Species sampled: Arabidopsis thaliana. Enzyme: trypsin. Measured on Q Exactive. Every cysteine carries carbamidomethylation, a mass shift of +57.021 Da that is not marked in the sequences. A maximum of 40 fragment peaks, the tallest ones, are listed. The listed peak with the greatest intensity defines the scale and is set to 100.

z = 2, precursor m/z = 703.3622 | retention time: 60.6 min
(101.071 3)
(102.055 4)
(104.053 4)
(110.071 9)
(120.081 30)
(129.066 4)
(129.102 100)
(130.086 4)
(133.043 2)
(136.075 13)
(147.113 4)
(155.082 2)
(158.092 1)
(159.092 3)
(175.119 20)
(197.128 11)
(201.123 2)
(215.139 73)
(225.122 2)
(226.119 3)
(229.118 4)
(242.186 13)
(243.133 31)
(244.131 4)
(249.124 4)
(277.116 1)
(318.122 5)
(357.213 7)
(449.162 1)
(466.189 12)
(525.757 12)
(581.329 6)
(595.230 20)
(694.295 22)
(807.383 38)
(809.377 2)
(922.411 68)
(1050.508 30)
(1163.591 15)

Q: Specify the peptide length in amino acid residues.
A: It has 11 residues.

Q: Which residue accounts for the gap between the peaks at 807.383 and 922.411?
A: The spacing of 115.028 matches aspartate (D), whose residue mass is 115.027.

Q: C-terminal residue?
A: Arginine (R)

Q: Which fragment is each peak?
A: [(102.055, "a1"), (104.053, "M immonium"), (133.043, "C(cam) immonium"), (158.092, "y1-NH3"), (175.119, "y1"), (201.123, "internal-DL-CO"), (215.139, "a2"), (225.122, "b2-H2O"), (229.118, "internal-DL"), (242.186, "internal-LK"), (243.133, "b2"), (244.131, "internal-KD"), (318.122, "y2-NH3"), (357.213, "internal-LKD"), (449.162, "y3-NH3"), (466.189, "y3"), (525.757, "y8++"), (581.329, "b5-H2O"), (595.230, "y4"), (694.295, "y5"), (807.383, "y6"), (922.411, "y7"), (1050.508, "y8"), (1163.591, "y9")]

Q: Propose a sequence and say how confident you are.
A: EILKDLVEMCR [99%]

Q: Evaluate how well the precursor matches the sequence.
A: The calculated m/z equals 703.3625; accordingly, the error equals -0.5 ppm.

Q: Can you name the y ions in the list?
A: y1, y3, y4, y5, y6, y7, y8 and y9.

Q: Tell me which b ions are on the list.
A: b2.